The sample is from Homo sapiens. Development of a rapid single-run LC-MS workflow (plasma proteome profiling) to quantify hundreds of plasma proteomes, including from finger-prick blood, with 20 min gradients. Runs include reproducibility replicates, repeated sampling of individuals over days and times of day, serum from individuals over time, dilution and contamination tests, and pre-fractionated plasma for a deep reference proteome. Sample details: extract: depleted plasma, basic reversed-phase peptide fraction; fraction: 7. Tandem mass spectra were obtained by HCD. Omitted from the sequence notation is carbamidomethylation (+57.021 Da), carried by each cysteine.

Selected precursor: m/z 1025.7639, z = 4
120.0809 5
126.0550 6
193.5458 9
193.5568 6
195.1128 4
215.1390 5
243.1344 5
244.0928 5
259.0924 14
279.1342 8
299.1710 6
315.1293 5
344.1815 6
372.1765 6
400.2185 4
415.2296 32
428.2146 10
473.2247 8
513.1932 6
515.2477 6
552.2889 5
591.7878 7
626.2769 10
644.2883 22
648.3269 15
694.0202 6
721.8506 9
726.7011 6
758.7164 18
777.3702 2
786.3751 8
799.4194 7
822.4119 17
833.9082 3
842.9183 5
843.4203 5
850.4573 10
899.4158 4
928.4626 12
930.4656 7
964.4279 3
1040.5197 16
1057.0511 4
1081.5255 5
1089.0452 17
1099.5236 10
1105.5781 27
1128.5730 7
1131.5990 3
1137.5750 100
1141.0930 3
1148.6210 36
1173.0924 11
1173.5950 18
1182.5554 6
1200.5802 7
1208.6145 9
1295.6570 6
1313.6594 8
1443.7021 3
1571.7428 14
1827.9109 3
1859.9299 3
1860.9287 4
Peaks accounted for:
* 415.2296 = y4
* 552.2889 = y5 +H
* 1040.5197 = y19(2+)
* 694.0202 = y19(3+)
* 1089.0452 = y20(2+) +P
* 1137.5750 = y21(2+) +P
* 758.7164 = y21(3+)
* 1173.0924 = y22(2+) +A
* 1208.6145 = y23(2+) +A
* 244.0928 = b3 +GEG
* 315.1293 = b4 +A
* 428.2146 = b5 +L
* 515.2477 = b6 +S
* 644.2883 = b7 +E
* 899.4158 = b10 +PSA
* 1099.5236 = b12 +TV
* 1200.5802 = b13 +T
* 1313.6594 = b14 +I
* 1571.7428 = b16 +EE
* 1057.0511 = y20-CH4SO(2+)
* 1105.5781 = y21-CH4SO(2+)
* 1128.5730 = y21-H2O(2+)
* 1141.0930 = y22-CH4SO(2+)
* 1827.9109 = y35-H2O(2+)
* 626.2769 = b7-H2O
* 1081.5255 = b12-H2O
* 1182.5554 = b13-H2O
* 1295.6570 = b14-H2O
* 400.2185 = a5
* 195.1128 = internal PP
* 215.1390 = internal TI
* 243.1344 = internal IE
* 259.0924 = internal EE
* 344.1815 = internal TIE
* 372.1765 = internal IEE
* 473.2247 = internal TIEE
* 1173.5950 = y22(2+) isotope
Leading candidate: GEGALSEPSATVTIEELAAPPPPVLM[Oxidation]HHGESSQVLHPGNK
Assignment confidence: fairly confident
Also possible: none
Molecular formula: C178H283N49O60S; Calculated monoisotopic mass: 4099.0321 Da; Precursor mass error: -1.4 ppm; Intensity explained: 68%; Cleavages seen: 17 of 39; Protein: Alpha-1B-glycoprotein (A1BG, P04217); Location: 188-227; Neutral mass: 4099.026 Da; Stretches of unproven order: G1-G3, P8-A10, T11-V12, P22-L35, P37-K40